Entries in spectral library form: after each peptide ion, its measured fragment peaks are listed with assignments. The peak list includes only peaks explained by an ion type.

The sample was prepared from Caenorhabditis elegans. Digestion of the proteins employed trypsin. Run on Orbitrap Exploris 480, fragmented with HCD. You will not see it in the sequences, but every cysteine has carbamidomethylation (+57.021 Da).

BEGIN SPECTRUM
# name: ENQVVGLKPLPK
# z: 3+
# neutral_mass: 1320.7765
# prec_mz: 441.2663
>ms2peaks
129.101: 10000 (y1-H2O); 130.085: 1882 (y1-NH3); 147.112: 4686 (y1); 226.081: 3213 (b2-H2O); 226.154: 3263 (y2-H2O); 244.164: 9650 (y2); 354.138: 1833 (b3-H2O); 376.753: 4762 (y7++); 426.289: 4785 (y8++); 454.301: 2999 (y4)
531.340: 2127 (y10-NH3++); 582.394: 1375 (y5); 752.503: 3468 (y7)
END SPECTRUM
Certainty: almost certain

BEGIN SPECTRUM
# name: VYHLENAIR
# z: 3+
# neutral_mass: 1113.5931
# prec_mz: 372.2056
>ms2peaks
136.075: 3098 (imm Y); 175.118: 7966 (y1); 288.200: 4574 (y2); 359.238: 2895 (y3); 400.198: 3717 (b3); 418.225: 2726 (y7-NH3++); 426.735: 7290 (y7++); 473.282: 3174 (y4); 499.757: 2216 (y8-NH3++); 508.265: 2740 (y8++)
602.318: 3298 (y5); 715.405: 10000 (y6)
END SPECTRUM
Certainty: almost certain

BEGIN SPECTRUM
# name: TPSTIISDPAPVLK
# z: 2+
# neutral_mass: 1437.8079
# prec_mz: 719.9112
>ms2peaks
129.102: 1410 (y1-H2O); 147.112: 1445 (y1); 171.112: 3137 (a2); 185.092: 1027 (internal PS); 199.107: 3689 (b2); 260.195: 1527 (y2); 268.127: 1996 (b3-H2O); 286.139: 1445 (b3); 369.175: 3359 (b4-H2O); 387.186: 2070 (b4)
456.316: 4229 (y4); 472.274: 1820 (a5); 482.258: 3044 (b5-H2O); 500.269: 2505 (b5); 613.352: 803 (b6); 624.405: 10000 (y6); 739.428: 1370 (y7); 815.407: 1418 (b8); 826.463: 6460 (y8); 939.546: 8716 (y9)
983.497: 1011 (b10); 1052.631: 3274 (y10); 1153.686: 1646 (y11); 1240.707: 2866 (y12)
END SPECTRUM
Certainty: almost certain

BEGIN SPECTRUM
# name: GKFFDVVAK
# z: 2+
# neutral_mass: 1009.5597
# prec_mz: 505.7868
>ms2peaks
120.080: 2280 (imm F); 129.102: 10000 (y1-H2O); 130.085: 984 (y1-NH3); 147.112: 1722 (y1); 169.096: 1008 (b2-NH3); 186.123: 2864 (b2); 201.122: 933 (y2-NH3); 218.148: 1388 (y2); 315.180: 589 (b3-H2O); 316.165: 494 (b3-NH3)
317.216: 834 (y3); 333.193: 598 (b3); 362.169: 425 (internal FDV); 410.169: 782 (internal FFD); 416.285: 704 (y4); 461.240: 575 (internal FDVV); 509.238: 715 (internal FFDV); 531.311: 508 (y5); 678.384: 1831 (y6); 825.445: 3726 (y7)
END SPECTRUM
Certainty: almost certain

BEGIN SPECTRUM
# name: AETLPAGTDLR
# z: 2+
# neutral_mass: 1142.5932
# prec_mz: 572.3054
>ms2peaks
169.096: 392 (internal PA); 173.091: 896 (a2); 175.118: 628 (y1); 187.143: 601 (internal TL-CO); 201.086: 2177 (b2); 215.138: 356 (internal TL); 284.123: 2665 (b3-H2O); 288.201: 1529 (y2); 302.133: 3023 (b3); 365.195: 1869 (y7++)
397.204: 632 (b4-H2O); 622.311: 601 (b7-H2O); 632.327: 733 (y6); 729.385: 10000 (y7); 842.469: 566 (y8); 943.520: 1020 (y9)
END SPECTRUM
Certainty: almost certain